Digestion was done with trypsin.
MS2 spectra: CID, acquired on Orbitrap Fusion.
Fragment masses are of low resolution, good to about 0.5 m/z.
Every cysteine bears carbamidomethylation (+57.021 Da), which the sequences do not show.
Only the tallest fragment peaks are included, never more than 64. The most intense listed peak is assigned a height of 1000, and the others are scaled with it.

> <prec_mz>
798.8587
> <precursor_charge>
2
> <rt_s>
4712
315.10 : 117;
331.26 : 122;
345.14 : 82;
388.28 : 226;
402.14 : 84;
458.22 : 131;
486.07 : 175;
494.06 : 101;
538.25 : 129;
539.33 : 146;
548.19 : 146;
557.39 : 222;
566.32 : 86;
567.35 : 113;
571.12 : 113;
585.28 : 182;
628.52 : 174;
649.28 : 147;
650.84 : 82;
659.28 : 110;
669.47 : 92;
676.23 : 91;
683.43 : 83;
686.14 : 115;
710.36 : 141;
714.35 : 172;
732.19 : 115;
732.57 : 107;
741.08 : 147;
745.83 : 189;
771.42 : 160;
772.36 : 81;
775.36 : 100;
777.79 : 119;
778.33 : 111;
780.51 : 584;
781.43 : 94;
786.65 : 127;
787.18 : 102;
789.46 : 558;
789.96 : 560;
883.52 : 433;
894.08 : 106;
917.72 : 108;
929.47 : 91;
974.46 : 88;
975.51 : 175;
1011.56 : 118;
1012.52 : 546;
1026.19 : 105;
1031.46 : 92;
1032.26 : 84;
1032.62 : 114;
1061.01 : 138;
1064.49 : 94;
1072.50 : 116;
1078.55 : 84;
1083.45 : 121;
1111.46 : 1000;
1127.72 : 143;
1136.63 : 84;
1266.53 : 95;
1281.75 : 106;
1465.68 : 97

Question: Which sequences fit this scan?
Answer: GEEGIVESFTCGPSK (confidence 0.99)

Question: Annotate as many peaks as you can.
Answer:
1111.46,y10
789.96,p-H2O(2+)
1012.52,y9
883.52,y8
388.28,y4
585.28,b6
486.07,b5
714.35,b7
649.28,y6
548.19,y5
458.22,a5
331.26,y3
567.35,b6-H2O
778.33,y7-H2O
1281.75,y12
1266.53,b12
1031.46,b10-H2O
345.14,a4